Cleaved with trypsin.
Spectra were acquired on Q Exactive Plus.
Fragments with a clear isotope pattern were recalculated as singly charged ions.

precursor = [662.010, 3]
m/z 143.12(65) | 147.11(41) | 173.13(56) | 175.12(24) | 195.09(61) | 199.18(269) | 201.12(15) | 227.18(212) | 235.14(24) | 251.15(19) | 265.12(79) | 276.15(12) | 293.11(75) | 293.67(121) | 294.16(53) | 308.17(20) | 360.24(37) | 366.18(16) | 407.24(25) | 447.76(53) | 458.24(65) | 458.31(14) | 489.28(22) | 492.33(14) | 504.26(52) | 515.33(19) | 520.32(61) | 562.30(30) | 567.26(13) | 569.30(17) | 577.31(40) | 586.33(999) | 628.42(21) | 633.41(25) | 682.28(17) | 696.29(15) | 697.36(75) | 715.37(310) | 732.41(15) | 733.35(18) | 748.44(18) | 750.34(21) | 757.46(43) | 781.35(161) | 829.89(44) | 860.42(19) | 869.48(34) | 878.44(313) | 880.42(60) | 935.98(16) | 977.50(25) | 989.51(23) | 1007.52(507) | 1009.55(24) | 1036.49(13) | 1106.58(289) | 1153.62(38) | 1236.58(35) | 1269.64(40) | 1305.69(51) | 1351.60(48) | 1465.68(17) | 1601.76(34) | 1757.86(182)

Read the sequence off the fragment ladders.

Precursor neutral mass is 1983.008 Da (m/z 662.010, charge state 3+).

With water plus a proton (19.018) as the starting point, the y ladder from the C-terminus reads:
y1 147.11: +128.09 = K
y3 360.24: +213.13 = a gap, perhaps G + R, or N + V
y4 489.28: +129.04 = E
y5 586.33: +97.05 = P
y6 715.37: +129.04 = E
y7 878.44: +163.07 = Y
y8 977.50: +99.06 = V
y(n) 1236.58: +259.08 = a gap, perhaps C(+57.02) + V, or M + Q
y(n) 1351.60: +115.02 = D
y(n) 1601.76: +250.16 = a gap, perhaps H + L/I
y(n) 1757.86: +156.10 = a gap, perhaps R, or G + V
Subtracting the last y ion from MH+: 226.16 = tentatively L/I + L/I

b ladder, read from the N-terminal end, beginning with a proton (1.007):
b2 227.18: +226.17 = tentatively L/I + L/I
b(n) 520.32: +293.14 = an open gap
b(n) 633.41: +113.09 = L/I
b(n) 748.44: +115.03 = D
b(n) 1007.52: +259.08 = a gap, perhaps C(+57.02) + V, or M + Q
b(n) 1106.58: +99.06 = V
b(n) 1269.64: +163.06 = Y

Across the two ladders, b 520.32 to the complement of y 1601.76: 137.06 = H

From these steps alone: [226.17][156.10]HLD[259.08]VYEPE[213.13]K. Any L could be I.

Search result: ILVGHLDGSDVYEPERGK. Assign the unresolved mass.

- IL: calculated 226.168, observed 226.17
- VG: calculated 156.090, observed 156.10
- GSD: calculated 259.080, observed 259.08
- RG: calculated 213.123, observed 213.13
Peptide mass: 1983.006 Da (calculated).

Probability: 99%
Peak annotations: 147.11 -> y1 | 195.09 -> int. GH | 199.18 -> a2 | 227.18 -> b2 | 251.15 -> int. HL | 265.12 -> int. YE-CO | 293.11 -> int. YE | 293.67 -> y5^2+ | 294.16 -> int. VGH | 308.17 -> int. GHL | 360.24 -> y3 | 366.18 -> int. HLD | 407.24 -> int. LVGH | 489.28 -> y4 | 492.33 -> a5 | 504.26 -> b10^2+ | 520.32 -> b5 | 569.30 -> y5-NH3 | 586.33 -> y5 | 633.41 -> b6 | 697.36 -> y6-H2O | 715.37 -> y6 | 748.44 -> b7 | 829.89 -> y15^2+ | 878.44 -> y7 | 935.98 -> y17^2+ | 977.50 -> y8 | 989.51 -> b10-H2O | 1007.52 -> b10 | 1106.58 -> b11 | 1236.58 -> y11 | 1269.64 -> b12 | 1351.60 -> y12 | 1601.76 -> y14 | 1757.86 -> y16